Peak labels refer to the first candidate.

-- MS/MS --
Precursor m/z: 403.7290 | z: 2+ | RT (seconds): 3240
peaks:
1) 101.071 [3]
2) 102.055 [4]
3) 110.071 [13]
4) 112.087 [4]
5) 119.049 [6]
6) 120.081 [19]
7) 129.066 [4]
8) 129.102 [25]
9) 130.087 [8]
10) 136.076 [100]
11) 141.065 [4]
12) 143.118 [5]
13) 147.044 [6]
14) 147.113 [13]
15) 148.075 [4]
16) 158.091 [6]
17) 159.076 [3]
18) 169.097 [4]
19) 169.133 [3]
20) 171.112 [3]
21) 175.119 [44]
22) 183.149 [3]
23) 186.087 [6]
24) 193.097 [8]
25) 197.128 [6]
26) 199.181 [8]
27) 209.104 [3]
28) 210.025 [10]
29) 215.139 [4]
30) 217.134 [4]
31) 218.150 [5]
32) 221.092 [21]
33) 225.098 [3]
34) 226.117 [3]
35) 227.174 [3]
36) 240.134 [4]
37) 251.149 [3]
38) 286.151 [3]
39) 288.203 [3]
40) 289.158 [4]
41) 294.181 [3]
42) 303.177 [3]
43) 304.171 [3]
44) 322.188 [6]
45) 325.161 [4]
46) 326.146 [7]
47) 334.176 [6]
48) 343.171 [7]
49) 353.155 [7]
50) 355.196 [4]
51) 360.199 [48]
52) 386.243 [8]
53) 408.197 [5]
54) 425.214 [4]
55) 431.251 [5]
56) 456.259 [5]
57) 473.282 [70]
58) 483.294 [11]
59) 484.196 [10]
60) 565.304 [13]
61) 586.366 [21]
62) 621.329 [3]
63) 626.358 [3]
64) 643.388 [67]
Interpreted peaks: y1 +R = 175.119, y2 +Q = 303.177, y3 +G = 360.199, y4 +I = 473.282, y5 +I = 586.366, y6 +G = 643.388, b2 +YG = 221.092, b3 +I = 334.176, y1-NH3 = 158.091, y2-NH3 = 286.151, y3-NH3 = 343.171, y4-NH3 = 456.259, y6-NH3 = 626.358, a2 = 193.097, GI-CO internal = 143.118, GI internal = 171.112, GQ internal = 186.087, II-CO internal = 199.181, II internal = 227.174, imm(Q) = 101.071, imm(R-NH3) = 112.087, imm(Y) = 136.076
Top candidate: YGIIGQR
Reliability: almost certain, 99%
Alternative assignments: none found
Modifications: none
Calculated mass: 805.4446 Da
Precursor error: -1.5 ppm
Matched intensity: 63%
Backbone bonds with an ion: 6 of 6
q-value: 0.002
From protein: Basement membrane-specific heparan sulfate proteoglycan core protein (DPMN_129146, A0A9D4H579)
Position in protein: 441-447
Precursor neutral mass: 805.443 Da
Order not shown by the fragments: none

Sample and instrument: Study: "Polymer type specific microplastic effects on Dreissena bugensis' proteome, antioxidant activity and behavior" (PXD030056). The sample derives from Dreissena rostriformis bugensis. Recorded for this sample: material: digestive gland. Proteins were digested with trypsin. Mass spectrometer: Q Exactive HF-X.